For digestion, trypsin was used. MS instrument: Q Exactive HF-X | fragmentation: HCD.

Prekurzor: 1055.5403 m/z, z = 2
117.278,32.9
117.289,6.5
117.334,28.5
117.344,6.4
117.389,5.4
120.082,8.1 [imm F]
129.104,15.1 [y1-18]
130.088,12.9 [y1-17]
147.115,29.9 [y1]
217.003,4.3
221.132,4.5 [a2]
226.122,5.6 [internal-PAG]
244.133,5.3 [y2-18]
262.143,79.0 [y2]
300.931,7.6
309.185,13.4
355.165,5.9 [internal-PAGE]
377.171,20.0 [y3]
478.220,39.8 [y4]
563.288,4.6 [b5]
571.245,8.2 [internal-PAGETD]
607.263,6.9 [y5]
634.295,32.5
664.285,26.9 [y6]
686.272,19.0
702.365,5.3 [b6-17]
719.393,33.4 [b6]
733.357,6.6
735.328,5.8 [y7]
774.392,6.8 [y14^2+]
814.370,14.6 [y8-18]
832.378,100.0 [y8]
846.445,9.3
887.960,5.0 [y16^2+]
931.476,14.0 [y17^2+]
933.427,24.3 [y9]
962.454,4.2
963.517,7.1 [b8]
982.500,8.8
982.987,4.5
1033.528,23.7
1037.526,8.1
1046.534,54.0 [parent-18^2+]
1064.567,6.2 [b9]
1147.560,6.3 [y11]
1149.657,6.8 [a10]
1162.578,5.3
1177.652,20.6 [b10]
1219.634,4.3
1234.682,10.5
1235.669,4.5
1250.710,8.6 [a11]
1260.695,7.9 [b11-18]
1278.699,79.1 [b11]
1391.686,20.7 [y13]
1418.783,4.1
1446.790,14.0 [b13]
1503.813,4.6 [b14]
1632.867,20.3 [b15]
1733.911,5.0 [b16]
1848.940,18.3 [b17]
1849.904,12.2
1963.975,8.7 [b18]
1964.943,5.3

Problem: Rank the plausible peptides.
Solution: FTSNLRPFTLTPAGETDDK [secure, 99%]

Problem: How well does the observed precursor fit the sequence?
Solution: Referenced to the computed m/z of 1055.5262, the error is +13.4 ppm.

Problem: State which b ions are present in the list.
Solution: b5, b6, b8, b9, b10, b11, b13, b14, b15, b16, b17 and b18.

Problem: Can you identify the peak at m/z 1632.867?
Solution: You are looking at b15 at m/z 1632.867, which corresponds to the first 15 residues (FTSNLRPFTLTPAGE), charge 1+.